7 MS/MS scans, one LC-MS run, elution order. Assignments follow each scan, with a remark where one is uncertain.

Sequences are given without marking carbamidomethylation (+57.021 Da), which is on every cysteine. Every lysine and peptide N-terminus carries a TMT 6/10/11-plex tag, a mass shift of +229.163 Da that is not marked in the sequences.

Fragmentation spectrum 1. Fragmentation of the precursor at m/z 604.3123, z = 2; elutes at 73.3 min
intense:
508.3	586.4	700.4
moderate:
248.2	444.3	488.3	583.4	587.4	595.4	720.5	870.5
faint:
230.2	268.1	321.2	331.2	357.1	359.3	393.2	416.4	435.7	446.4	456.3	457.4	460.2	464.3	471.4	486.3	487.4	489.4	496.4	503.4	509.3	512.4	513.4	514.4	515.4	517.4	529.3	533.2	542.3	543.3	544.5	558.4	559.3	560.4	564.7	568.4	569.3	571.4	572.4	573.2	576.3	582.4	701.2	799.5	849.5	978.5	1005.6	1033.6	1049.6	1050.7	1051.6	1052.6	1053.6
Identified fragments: [(700.4, "b4"), (508.3, "y4"), (488.3, "b2"), (870.5, "b6"), (595.4, "prec-H2O++"), (720.5, "y6"), (1033.6, "b7"), (799.5, "b5"), (568.4, "b3-NH3"), (359.3, "b1"), (849.5, "y7"), (701.2, "b4 isotope"), (460.2, "a2"), (489.4, "b2 isotope"), (331.2, "a1"), (509.3, "y4 isotope"), (569.3, "b3-NH3 isotope"), (1005.6, "a7")]
Likeliest peptide: EEPDVAYR (prob. 99%)
Modified residues: only the fixed ones
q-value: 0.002
Order not shown by the fragments: P3-D4

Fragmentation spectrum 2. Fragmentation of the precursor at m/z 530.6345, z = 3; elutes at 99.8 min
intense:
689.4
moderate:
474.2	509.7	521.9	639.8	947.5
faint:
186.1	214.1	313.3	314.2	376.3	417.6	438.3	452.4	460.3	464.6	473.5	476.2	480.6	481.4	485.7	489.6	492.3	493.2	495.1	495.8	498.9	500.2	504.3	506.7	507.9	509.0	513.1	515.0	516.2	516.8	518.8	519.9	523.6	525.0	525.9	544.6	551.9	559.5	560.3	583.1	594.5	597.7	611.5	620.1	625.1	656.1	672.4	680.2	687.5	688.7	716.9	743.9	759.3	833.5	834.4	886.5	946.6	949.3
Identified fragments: [(509.7, "y9++"), (525.0, "prec-H2O+++")]
Likeliest peptide: ENVLMQSSILAR (prob. 50%)

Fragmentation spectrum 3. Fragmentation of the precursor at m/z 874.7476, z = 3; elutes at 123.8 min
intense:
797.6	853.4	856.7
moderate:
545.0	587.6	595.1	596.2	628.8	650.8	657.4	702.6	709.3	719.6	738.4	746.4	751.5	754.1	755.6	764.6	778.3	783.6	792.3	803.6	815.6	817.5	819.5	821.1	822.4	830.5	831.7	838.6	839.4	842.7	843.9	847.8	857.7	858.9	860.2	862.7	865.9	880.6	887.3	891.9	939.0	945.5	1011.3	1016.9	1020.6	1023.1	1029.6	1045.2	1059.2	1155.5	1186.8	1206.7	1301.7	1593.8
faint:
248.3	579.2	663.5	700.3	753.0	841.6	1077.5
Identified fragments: [(797.6, "b13++"), (1029.6, "y9"), (1593.8, "b13"), (746.4, "y6"), (1023.1, "b17-H2O++"), (1020.6, "b7"), (1206.7, "b9"), (754.1, "b12++"), (939.0, "b16++"), (1301.7, "y12"), (587.6, "y11++")]
Likeliest peptide: DNLVDAYSVDQGSPGEWEAQGR (prob. 90%)
Modified residues: only the fixed ones
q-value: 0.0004
Order not shown by the fragments: D1-Y7, S8-V9, P14-E16, W17-R22

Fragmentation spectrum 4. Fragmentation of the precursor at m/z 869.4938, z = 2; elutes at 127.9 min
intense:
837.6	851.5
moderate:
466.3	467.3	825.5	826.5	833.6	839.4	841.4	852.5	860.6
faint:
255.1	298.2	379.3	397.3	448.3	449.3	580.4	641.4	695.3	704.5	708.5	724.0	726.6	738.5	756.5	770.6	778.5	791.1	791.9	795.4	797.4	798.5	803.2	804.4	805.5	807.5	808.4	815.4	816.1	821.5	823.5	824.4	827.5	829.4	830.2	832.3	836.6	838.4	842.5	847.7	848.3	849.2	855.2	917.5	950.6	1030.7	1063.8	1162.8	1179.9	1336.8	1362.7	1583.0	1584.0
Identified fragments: [(860.6, "prec-H2O++"), (770.6, "b6-H2O"), (917.5, "b7"), (1336.8, "y10"), (821.5, "y5"), (1030.7, "b8"), (704.5, "y11++"), (950.6, "y6"), (708.5, "y4"), (1063.8, "y7"), (1362.7, "b11"), (804.4, "y5-NH3"), (1162.8, "y8")]
Likeliest peptide: TASSVIELTCAK (prob. 90%)
Modified residues: only the fixed ones
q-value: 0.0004
Order not shown by the fragments: T9-A11

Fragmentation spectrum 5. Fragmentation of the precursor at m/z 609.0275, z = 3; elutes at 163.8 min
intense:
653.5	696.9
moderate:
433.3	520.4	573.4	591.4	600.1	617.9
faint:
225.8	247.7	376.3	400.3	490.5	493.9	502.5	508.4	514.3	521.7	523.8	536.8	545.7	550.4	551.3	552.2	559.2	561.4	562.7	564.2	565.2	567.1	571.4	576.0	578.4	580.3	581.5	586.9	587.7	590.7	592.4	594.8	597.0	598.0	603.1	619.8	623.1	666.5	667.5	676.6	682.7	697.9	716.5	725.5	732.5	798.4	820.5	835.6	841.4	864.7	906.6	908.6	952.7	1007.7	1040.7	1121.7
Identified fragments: [(696.9, "b12++"), (653.5, "b11++"), (433.3, "y2"), (520.4, "y3"), (591.4, "y4"), (617.9, "b10++"), (573.4, "y4-H2O"), (376.3, "y1"), (594.8, "y11++"), (561.4, "b9++"), (906.6, "b6"), (1121.7, "b9"), (592.4, "y4 isotope"), (1007.7, "b7")]
Likeliest peptide: M(+15.99)FLVGLTGGIASGK (prob. 99%)
Modified residues: oxidation on M1
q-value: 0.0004
Order not shown by the fragments: M1-L3, V4-L6

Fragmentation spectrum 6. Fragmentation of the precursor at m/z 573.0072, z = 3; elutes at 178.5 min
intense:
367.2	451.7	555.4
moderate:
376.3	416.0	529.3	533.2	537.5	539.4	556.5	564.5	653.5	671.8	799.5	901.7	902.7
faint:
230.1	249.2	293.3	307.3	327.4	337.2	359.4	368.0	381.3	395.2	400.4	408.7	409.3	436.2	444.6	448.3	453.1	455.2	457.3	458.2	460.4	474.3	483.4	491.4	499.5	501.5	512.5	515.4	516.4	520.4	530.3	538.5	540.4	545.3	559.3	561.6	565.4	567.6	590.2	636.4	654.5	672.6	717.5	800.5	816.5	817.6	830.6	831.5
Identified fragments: [(451.7, "b6++"), (671.8, "b9++"), (533.2, "b7++"), (416.0, "b5++"), (376.3, "y1"), (539.4, "y2"), (799.5, "y4-NH3"), (901.7, "b6"), (653.5, "y3"), (590.2, "b8++"), (816.5, "y4"), (717.5, "b4"), (444.6, "y5++"), (830.6, "b5"), (327.4, "y3++"), (457.3, "b2"), (636.4, "y3-NH3")]
Likeliest peptide: NLFILAYNYK (prob. 90%)
Modified residues: only the fixed ones
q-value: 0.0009
Order not shown by the fragments: N1-L2, F3-I4

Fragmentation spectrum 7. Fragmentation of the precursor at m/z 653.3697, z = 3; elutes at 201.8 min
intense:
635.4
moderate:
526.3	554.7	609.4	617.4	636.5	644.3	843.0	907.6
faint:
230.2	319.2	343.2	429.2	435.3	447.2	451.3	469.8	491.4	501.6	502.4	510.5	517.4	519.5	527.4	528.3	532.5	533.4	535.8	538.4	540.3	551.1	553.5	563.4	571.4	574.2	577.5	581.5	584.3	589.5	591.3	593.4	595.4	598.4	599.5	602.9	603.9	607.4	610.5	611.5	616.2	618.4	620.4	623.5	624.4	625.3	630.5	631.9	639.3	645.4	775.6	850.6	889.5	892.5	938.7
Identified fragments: [(526.3, "b7++"), (907.6, "y8"), (843.0, "b13++"), (938.7, "b6"), (775.6, "b5"), (892.5, "b14++"), (501.6, "y4"), (599.5, "y5-NH3"), (850.6, "y7")]
Likeliest peptide: TIALFYLGSFDNIVR (prob. 90%)
Modified residues: only the fixed ones
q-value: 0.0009
Order not shown by the fragments: T1-F5, S9-D11, N12-I13

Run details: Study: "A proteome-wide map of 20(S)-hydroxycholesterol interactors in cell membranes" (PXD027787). Sample from Mus musculus. Sample conditions: strain: NIH3T3; material: cell lysate; extract: biotinylated 20(S)-hydroxycholesterol probe pulldown; method: TMT10plex labelling, real-time search. Protease: trypsin. Fragmentation type: CID. Fragment m/z values are accurate only to about 0.5.